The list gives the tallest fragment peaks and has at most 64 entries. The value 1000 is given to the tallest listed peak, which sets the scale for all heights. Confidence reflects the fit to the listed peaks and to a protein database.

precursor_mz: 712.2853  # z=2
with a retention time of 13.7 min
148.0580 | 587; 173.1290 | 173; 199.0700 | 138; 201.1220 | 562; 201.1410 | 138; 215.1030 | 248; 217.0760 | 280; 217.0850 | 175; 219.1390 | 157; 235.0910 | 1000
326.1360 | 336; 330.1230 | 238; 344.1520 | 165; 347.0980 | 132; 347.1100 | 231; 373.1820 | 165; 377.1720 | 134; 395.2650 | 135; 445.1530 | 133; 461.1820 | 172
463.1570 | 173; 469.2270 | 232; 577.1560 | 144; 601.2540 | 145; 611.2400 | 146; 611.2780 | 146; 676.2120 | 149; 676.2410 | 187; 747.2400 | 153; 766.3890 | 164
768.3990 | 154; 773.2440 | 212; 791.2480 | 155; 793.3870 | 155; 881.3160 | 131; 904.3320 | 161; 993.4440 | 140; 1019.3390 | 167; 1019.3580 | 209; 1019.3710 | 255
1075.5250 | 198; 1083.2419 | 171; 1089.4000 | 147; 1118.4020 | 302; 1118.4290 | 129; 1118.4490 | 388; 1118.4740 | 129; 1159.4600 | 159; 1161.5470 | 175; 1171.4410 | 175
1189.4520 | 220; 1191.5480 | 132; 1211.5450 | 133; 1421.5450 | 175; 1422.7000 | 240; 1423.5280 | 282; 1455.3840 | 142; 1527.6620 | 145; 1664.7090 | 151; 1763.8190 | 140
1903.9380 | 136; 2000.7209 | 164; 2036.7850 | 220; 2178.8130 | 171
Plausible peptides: {"EVDVDDCQDVASE": 0.99}
Mods: none | Calculated monoisotopic mass: 1422.5457 Da | Explained intensity: 33% | Cleavages seen: 5 of 12 | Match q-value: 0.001 | Source protein: Thioredoxin (TXN, P10599) | Taxon: Homo sapiens | Stretches of unproven order: E1-Q8
Explained peaks:
- y1, 148.0580
- a2, 201.1220
- y2-H2O, 217.0850
- y2, 235.0910
- b3-H2O, 326.1360
- internal-DVD, 330.1230
- internal-DCQ, 347.0980
- internal-DVDD, 445.1530
- b8, 904.3320
- b9, 1019.3580
- b10, 1118.4290
- b11-H2O, 1171.4410
- b11, 1189.4520
- precursor, 1423.5280

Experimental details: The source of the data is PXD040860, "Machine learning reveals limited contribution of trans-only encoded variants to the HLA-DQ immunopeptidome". The origin of the sample is Homo sapiens. Conditions of this sample: run type: fraction series; strain: IHW09060; material: HLA-homozygous B lymphoblastoid cells; medium: RPMI with 15% fetal bovine serum and sodium pyruvate; extract: HLA-DQ-bound peptides (SPVL3 antibody affinity eluate); fraction: RP-HPLC fraction 18. Digestion protocol: none (no protease). Source instrument: TripleTOF 5600.